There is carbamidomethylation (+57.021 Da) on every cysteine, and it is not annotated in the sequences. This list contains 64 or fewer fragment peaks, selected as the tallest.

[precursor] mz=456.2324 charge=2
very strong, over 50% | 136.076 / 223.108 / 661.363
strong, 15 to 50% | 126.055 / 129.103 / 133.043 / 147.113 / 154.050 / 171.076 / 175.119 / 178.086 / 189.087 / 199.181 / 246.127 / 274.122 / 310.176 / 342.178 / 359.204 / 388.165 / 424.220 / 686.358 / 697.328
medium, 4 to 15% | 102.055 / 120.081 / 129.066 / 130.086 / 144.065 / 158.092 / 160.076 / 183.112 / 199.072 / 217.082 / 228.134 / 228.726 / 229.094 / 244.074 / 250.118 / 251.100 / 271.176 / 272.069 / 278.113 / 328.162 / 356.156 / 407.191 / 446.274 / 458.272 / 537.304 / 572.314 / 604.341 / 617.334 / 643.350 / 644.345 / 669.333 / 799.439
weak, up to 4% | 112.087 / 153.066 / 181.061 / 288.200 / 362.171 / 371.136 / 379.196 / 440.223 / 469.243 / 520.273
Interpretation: SYGGTGTLR
Reliability: very strong
Runners-up: none found
Modified residues: none; Formula: C38H62N12O14; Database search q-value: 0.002; Source protein: Terribly reduced optic lobes, isoform BD (trol, A0ACD4DAU3); Organism: Drosophila melanogaster
Marked peaks: 112.087 -> immonium R-NH3; 136.076 -> immonium Y; 158.092 -> y1-NH3; 175.119 -> y1; 223.108 -> a2; 251.100 -> b2; 271.176 -> y2-NH3; 278.113 -> internal YGG; 288.200 -> y2; 446.274 -> y4; 604.341 -> y6; 643.350 -> y7-H2O; 644.345 -> y7-NH3; 661.363 -> y7

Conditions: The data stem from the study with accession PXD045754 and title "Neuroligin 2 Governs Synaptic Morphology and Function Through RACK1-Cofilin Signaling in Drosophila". Organism: Drosophila melanogaster. Conditions of this sample: extract: affinity pull-down. Peptides were generated by digestion with trypsin. Acquisition details: instrument Q Exactive, fragmentation HCD.